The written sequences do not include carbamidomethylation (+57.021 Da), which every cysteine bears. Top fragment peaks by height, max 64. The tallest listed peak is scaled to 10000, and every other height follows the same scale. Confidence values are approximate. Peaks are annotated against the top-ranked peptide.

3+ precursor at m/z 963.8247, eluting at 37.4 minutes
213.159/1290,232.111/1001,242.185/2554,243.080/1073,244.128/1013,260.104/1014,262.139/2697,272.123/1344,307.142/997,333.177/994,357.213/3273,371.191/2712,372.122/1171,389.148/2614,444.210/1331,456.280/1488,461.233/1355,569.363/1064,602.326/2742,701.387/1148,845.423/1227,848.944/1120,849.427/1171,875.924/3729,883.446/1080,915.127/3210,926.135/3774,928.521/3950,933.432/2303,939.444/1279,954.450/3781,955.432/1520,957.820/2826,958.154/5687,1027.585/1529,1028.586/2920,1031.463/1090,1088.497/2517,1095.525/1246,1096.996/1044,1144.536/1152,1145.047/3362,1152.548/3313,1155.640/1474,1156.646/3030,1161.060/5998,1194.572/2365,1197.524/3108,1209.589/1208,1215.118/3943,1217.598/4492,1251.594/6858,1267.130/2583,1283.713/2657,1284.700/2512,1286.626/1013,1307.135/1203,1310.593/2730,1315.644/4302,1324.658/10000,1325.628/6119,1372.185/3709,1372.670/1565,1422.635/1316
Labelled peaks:
| m/z | ion |
|---|---|
| 262.139 | y(2) +DK |
| 333.177 | y(3) +A |
| 461.233 | y(4) +Q |
| 875.924 | y(14)^2+ |
| 933.432 | y(15)^2+ +D |
| 1161.060 | y(19)^2+ |
| 1217.598 | y(20)^2+ +L |
| 1267.130 | y(21)^2+ +V |
| 1324.658 | y(22)^2+ +D |
| 926.135 | y(23)^3+ +K |
| 242.185 | b(2) +LK |
| 357.213 | b(3) +D |
| 456.280 | b(4) +V |
| 569.363 | b(5) +L |
| 1215.118 | b(20)^2+ |
| 1372.185 | b(23)^2+ +QAD |
| 244.128 | y(2)-H2O |
| 444.210 | y(4)-NH3 |
| 1152.548 | y(19)-NH3^2+ |
| 1315.644 | y(22)-H2O^2+ |
| 957.820 | precursor-H2O^3+ |
| 958.154 | precursor-NH3^3+ |
| 213.159 | int. VL |
Top hit: LKDVLLQVDDERRNAEQYKDQADK
Match probability: 0.90
Lower-ranked matches: nothing close
Theoretical neutral mass: 2888.4628 Da
Protein: Myosin-9 (MYH9, P35579)
Residues: 1844-1867
Neutral mass: 2888.452 Da
Order taken from the database: L6-D9, E11-D20

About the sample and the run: Sample organism: Homo sapiens. Digestion protease: trypsin. The fragments were produced by HCD.